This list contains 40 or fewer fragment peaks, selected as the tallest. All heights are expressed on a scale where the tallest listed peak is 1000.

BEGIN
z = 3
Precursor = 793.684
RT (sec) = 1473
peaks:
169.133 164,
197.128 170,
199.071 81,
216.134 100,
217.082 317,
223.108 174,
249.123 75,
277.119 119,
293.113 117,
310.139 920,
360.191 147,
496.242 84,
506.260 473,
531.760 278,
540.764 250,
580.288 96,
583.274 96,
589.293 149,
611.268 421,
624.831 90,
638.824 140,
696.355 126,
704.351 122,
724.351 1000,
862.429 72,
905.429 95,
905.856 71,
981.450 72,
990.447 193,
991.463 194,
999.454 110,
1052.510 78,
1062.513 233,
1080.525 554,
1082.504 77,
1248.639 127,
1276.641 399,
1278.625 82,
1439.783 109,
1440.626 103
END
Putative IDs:
* SYSKQFTSSTSYNRGDSTFES: tentative, 60%
Peak assignments:
  310.14 a3
  217.08 y2-H2O
  990.45 b18-H2O²⁺
  223.11 a2
  999.45 b18²⁺

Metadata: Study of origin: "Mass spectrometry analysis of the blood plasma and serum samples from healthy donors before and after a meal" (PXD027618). The sample was taken from Homo sapiens. Sample details: material: blood serum; clinical group: healthy; extract: endogenous peptides (below 10 kDa ultrafiltrate, C18 desalted). Peptides analyzed as is, no protease digest. Measurements were performed with Q Exactive HF as the instrument.